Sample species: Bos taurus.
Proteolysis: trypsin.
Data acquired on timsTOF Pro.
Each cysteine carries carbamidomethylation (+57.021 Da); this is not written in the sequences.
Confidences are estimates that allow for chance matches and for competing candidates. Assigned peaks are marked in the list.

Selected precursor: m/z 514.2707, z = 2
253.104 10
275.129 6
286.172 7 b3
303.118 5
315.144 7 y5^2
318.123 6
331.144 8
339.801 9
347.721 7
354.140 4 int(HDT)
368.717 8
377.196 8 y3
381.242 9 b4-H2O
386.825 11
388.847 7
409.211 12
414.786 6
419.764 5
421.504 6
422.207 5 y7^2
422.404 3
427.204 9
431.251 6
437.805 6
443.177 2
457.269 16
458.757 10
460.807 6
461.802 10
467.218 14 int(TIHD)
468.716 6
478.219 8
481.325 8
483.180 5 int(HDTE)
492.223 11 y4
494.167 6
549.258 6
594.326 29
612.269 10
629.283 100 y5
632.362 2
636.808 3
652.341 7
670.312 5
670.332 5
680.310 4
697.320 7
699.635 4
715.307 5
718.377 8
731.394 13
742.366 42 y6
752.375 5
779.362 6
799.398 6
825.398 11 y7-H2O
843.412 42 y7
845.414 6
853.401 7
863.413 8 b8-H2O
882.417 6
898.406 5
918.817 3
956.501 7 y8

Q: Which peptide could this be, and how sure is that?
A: ALTIHDTEK 99%

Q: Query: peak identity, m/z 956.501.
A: Identity of m/z 956.501: y8 - the last 8 residues (LTIHDTEK), charge 1+.

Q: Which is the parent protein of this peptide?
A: Ubiquitin-like modifier-activating enzyme 6 (UBA6, A4FV03), residues 87 to 95.

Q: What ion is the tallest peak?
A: m/z 629.283 is assigned as y5, that is, the last 5 residues (HDTEK), charge 1+.

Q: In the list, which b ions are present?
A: b3.